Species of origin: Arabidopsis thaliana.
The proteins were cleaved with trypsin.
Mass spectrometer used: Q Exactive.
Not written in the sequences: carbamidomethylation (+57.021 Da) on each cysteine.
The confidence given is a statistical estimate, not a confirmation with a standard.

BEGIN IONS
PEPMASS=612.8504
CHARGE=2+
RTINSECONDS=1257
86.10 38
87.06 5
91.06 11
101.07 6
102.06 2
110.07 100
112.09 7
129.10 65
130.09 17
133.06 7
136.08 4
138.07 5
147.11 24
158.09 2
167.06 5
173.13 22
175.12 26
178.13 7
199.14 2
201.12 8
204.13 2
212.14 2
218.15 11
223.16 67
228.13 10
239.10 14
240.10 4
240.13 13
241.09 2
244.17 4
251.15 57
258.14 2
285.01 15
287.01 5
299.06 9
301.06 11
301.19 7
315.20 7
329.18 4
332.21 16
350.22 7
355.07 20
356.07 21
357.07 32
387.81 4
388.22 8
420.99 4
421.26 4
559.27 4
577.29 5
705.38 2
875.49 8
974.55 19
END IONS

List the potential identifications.
#1 HLVAVKTEEAK (99%)

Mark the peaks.
86.10,imm. L/I
102.06,imm. E
110.07,imm. H
129.10,y1-H2O
130.09,y1-NH3
147.11,y1
201.12,y2-NH3
218.15,y2
223.16,a2
251.15,b2
329.18,y3-H2O
332.21,b3-H2O
350.22,b3
421.26,b4
559.27,y5-H2O
577.29,y5
705.38,y6
875.49,y8
974.55,y9

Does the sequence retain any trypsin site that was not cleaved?
1 skipped, after K6.